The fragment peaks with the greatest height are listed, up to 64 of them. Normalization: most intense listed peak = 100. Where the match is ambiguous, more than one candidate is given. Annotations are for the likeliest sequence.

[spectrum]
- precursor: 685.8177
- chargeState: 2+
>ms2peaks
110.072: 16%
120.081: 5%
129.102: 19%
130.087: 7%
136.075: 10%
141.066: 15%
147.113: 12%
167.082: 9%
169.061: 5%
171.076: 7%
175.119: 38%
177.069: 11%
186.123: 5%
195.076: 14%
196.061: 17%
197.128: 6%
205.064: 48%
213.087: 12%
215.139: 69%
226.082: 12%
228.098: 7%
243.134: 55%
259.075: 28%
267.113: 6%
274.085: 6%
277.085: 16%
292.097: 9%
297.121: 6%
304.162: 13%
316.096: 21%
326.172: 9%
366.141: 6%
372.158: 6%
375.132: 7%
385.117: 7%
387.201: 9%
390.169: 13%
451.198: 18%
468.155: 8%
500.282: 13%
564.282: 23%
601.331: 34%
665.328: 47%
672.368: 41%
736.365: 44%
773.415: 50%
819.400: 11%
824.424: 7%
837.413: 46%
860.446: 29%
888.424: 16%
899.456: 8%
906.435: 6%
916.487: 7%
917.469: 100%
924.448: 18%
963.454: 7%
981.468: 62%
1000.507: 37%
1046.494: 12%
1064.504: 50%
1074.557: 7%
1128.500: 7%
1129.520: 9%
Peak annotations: 175.119 [y1 +R], 304.162 [y2 +E], 451.198 [y3 +M[Oxidation]], 564.282 [y4 +L], 665.328 [y5 +T], 736.365 [y6 +A], 837.413 [y7 +T], 924.448 [y8 +S], 981.468 [y9 +G], 1128.500 [y10 +M[Oxidation]], 243.134 [b2 +IE], 390.169 [b3 +M[Oxidation]], 387.201 [y3-CH4SO], 500.282 [y4-CH4SO], 601.331 [y5-CH4SO], 672.368 [y6-CH4SO], 773.415 [y7-CH4SO], 819.400 [y7-H2O], 860.446 [y8-CH4SO], 906.435 [y8-H2O], 917.469 [y9-CH4SO], 963.454 [y9-H2O], 1064.504 [y10-CH4SO], 326.172 [b3-CH4SO], 372.158 [b3-H2O], 215.139 [a2], 274.085 [int M[Oxidation]GS-H2O], 292.097 [int M[Oxidation]GS]
Putative peptide: IEM[Oxidation]GSTATLM[Oxidation]ER
Conf.: firm
Modifications: oxidation on M3 and oxidation on M10 | Elemental formula: C54H95N15O22S2 | Calculated mass: 1369.6218 Da | Precursor error: -0.7 ppm | Bonds covered: 10 of 11 | Neutral mass: 1369.621 Da | Residues the ladder does not order: I1-E2

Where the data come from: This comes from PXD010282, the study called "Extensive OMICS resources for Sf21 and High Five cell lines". The study's record names Spodoptera frugiperda and Trichoplusia ni. enzyme=trypsin. These are deconvoluted peaks, so an ion of higher charge, the precursor included, can appear at its 1+ m/z.